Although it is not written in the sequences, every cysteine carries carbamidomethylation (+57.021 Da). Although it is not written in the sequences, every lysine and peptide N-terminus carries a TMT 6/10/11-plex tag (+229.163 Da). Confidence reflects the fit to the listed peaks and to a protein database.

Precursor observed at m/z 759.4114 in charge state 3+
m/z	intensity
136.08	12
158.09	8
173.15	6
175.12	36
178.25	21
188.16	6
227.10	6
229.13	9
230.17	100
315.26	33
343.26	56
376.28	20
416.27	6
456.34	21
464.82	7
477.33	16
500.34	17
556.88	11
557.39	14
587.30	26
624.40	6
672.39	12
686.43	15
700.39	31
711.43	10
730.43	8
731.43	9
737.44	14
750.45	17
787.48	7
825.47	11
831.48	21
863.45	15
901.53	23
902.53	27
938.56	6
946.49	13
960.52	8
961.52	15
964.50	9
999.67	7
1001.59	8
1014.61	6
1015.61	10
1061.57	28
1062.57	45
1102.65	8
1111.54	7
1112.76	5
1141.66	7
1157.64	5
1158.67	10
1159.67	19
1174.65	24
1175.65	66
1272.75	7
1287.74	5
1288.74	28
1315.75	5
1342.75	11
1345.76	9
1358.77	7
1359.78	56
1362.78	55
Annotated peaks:
- y(1) +K, 376.28
- y(2) +T, 477.33
- y(3) +F, 624.40
- y(4) +S, 711.43
- y(5) +N, 825.47
- y(6) +L, 938.56
- b(3) +NEN, 587.30
- b(4) +I, 700.39
- b(5) +Y, 863.45
- b(6) +T, 964.50
- b(7) +M[Oxidation], 1111.54
- b(6)-H2O, 946.49
- a(4), 672.39
- imm(Y), 136.08
- intact tag, 230.17
Proposed sequence: NENIYTM[Oxidation]VQLNSFTK (99%)
PTMs: oxidation on M7; Calculated mass: 2275.1924 Da; Backbone bonds with an ion: 11 of 14; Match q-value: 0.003; Measured neutral mass: 2275.212 Da; Order not fixed by the main ion series: N1-N3, V8-Q9

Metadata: The sample was sourced from Desulfitobacterium hafniense DCB-2. The sample: strain: DCB-2; material: cells; extract: OFF-Gel peptide fraction; fraction: 07. Digestion was done with trypsin. Note that the data were acquired on Orbitrap Fusion Lumos with HCD fragmentation.